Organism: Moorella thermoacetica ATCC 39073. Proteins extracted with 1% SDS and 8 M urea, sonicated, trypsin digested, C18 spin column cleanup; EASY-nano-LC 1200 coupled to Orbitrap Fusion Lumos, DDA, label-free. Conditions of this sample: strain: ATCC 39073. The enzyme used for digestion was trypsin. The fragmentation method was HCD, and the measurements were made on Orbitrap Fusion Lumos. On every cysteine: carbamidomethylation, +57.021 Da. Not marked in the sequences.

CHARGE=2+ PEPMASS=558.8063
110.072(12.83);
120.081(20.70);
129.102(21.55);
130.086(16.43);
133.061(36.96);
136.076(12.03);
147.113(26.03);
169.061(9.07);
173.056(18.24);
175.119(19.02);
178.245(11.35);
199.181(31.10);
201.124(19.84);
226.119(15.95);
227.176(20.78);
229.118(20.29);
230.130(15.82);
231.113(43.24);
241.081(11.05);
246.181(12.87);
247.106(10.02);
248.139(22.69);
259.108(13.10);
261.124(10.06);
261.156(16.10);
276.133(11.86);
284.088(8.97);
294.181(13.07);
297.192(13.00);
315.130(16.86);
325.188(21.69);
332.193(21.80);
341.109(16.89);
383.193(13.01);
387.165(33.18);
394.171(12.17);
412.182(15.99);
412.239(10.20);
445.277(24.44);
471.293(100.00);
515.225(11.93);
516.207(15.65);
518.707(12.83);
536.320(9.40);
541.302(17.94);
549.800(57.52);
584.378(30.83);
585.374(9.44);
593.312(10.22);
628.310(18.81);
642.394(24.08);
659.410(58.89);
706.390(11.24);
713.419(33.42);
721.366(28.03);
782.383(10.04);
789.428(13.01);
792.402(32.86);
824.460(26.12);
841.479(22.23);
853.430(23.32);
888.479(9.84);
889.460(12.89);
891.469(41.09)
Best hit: QFQELPGAVK (99%)
Mods: none; Molecular formula: C51H81N13O15; Calculated mass: 1115.5975 Da; Intensity explained: 41%; Observed mass: 1115.598 Da; Order taken from the database: Q1-F2, P6-A8
Matched peaks: 147.11 [y1], 246.18 [y2], 471.29 [y5], 584.38 [y6], 713.42 [y7], 841.48 [y8], 276.13 [b2], 129.10 [y1-H2O], 130.09 [y1-NH3], 824.46 [y8-NH3], 412.24 [y8-H2O²⁺], 259.11 [b2-NH3], 387.17 [b3-NH3], 515.23 [b4-H2O], 516.21 [b4-NH3], 628.31 [b5-H2O], 782.38 [b7-H2O], 248.14 [a2], 549.80 [p-H2O²⁺], 226.12 [internal-PGA], 325.19 [internal-PGAV], 120.08 [F immonium]
Further peaks fit a co-eluting peptide: EGDGVTILAGGK/2 at m/z 558.80, with 261.16 [y3], 332.19 [y4], 445.28 [y5], 659.41 [y7]